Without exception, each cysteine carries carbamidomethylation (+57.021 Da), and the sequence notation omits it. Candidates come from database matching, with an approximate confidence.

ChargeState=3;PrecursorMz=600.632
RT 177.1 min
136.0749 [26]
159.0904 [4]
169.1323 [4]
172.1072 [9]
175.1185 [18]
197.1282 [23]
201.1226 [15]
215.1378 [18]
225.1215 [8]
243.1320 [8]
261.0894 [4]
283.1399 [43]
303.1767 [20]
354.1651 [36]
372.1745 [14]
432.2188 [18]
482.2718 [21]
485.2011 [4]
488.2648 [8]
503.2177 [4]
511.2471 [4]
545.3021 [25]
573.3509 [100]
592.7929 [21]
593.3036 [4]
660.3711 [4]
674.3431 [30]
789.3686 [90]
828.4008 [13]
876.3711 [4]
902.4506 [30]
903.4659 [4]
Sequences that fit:
* ELEMLPGQIDELEQR	99%
Formula: C76H126N20O28S | Bonds covered: 11 of 14 | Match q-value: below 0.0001 | Organism: Pseudomonas putida | Neutral mass: 1798.874 Da | Stretches of unproven order: E1-L2, P6-Q8
Identified fragments:
y1	175.1185
a2	215.1378
b2-H2O	225.1215
b2	243.1320
int. EM	261.0894
int. PGQ	283.1399
y2	303.1767
b3-H2O	354.1651
b3	372.1745
y3	432.2188
b4-H2O	485.2011
b4	503.2177
int. PGQID	511.2471
y4	545.3021
y10 2+	592.7929
y5	674.3431
y6	789.3686
y7	902.4506

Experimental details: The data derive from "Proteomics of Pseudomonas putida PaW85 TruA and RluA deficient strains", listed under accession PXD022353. The sample under study is from Pseudomonas putida KT2440. Sample details: strain: PaW85 (KT2440 isogenic); material: whole cells; genotype: truA deletion; medium: M9 glucose + casamino acids; time: mid-log phase. Digest: trypsin. MS used: LTQ Orbitrap XL.